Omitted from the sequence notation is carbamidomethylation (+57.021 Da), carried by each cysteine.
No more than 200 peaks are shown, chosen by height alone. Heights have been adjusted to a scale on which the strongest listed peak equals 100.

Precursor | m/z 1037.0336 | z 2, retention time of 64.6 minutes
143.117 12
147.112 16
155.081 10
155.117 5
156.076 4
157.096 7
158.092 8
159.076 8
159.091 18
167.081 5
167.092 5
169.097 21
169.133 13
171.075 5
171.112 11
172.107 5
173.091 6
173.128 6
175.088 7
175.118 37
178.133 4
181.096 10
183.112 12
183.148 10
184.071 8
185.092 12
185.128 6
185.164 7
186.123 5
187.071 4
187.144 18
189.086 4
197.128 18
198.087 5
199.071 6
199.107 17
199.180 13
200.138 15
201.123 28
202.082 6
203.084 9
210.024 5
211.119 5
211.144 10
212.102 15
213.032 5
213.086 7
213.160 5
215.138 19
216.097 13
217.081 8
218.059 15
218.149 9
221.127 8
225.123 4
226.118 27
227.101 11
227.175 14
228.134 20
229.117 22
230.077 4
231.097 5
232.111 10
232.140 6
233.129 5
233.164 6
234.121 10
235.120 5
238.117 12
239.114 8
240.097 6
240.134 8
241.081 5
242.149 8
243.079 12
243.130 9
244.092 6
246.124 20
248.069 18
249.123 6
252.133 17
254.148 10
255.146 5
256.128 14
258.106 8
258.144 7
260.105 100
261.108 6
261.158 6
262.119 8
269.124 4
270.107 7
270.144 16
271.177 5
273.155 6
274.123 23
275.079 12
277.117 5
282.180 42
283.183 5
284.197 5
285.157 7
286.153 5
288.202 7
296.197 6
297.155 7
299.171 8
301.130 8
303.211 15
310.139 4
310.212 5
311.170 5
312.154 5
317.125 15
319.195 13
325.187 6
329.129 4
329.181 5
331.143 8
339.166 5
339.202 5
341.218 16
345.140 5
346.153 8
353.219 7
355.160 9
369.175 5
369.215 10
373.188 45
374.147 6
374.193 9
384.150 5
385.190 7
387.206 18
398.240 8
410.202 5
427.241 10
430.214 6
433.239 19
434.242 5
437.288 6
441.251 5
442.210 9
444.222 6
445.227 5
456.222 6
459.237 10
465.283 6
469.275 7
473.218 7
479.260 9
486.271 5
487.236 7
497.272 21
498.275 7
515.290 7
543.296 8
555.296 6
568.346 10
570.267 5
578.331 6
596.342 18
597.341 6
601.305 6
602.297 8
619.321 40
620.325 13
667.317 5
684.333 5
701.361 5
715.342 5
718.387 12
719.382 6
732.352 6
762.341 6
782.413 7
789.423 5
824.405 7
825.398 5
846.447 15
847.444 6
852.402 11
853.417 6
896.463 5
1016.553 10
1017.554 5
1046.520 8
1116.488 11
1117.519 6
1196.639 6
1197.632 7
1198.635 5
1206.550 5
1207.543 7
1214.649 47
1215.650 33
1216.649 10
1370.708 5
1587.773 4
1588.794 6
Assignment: VCLLGCGVPTGLGAVWNTAK
Conf.: 0.99
Bond coverage: 14 of 19; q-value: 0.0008; Measured neutral mass: 2072.053 Da; Order not fixed by the main ion series: V1-C2, C6-V8, P9-T10, G11-L12
Ions assigned: y_1 (147.11), immonium W (159.09), y_2-H2O (200.14), y_2-NH3 (201.12), y_2 (218.15), int GLG (228.13), a_2 (232.11), int PTG-H2O (238.12), int LGA (242.15), int GVP (254.15), int PTG (256.13), b_2 (260.11), b_2 13C (261.11), int GCG (275.08), int LLG (284.20), int GLGA (299.17), int CGV (317.13), y_3 (319.20), int TGLG (329.18), int LGC (331.14), int LGAV (341.22), int PTGL (369.22), b_3 (373.19), int GCGV (374.15), b_3 13C (374.19), int CLL (387.21), y_4 (433.24), y_4 13C (434.24), b_4 (486.27), int PTGLGA (497.27), int PTGLGA 13C (498.28), b_5 (543.30), y_5-H2O (601.31), y_5-NH3 (602.30), y_5 (619.32), y_5 13C (620.33), y_6-NH3 (701.36), y_6 (718.39), y_7 (789.42), y_8 (846.45), y_8 13C (847.44), y_10 (1016.55), y_10 13C (1017.55), y_12-H2O (1196.64), y_12-NH3 (1197.63), y_12-NH3 13C (1198.64), y_12 (1214.65), y_12 13C (1215.65), y_12 13C2 (1216.65)

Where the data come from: Peptides were generated by digestion with trypsin. Fragmentation = HCD.